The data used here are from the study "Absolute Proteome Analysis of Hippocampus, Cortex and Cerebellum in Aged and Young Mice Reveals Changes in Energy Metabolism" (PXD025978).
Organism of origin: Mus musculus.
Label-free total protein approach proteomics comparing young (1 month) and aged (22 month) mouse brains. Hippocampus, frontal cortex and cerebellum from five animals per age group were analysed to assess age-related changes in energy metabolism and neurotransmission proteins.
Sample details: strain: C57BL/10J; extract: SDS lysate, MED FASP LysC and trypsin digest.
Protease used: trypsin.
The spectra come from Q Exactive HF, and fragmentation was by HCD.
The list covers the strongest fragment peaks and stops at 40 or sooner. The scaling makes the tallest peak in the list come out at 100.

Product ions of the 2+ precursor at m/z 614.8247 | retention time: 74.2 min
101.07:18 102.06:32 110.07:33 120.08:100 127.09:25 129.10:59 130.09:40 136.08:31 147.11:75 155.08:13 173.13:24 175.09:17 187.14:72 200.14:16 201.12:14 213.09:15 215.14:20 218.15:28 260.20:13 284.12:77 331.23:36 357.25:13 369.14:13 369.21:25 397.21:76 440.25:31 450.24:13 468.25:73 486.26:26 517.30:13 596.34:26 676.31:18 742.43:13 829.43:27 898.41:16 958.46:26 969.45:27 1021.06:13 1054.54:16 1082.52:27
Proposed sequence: (pyro)-QAGEMIREALK (more likely than not)
Observed mass: 1227.635 Da
Peak identities: 147.11: y1 | 260.20: y2 | 331.23: y3 | 369.14: b4 | 898.41: b8 | 969.45: b9 | 1082.52: b10 | 129.10: y1-H2O | 130.09: y1-NH3 | 155.08: a2 | 1054.54: a10 | 101.07: imm(Q) | 102.06: imm(E)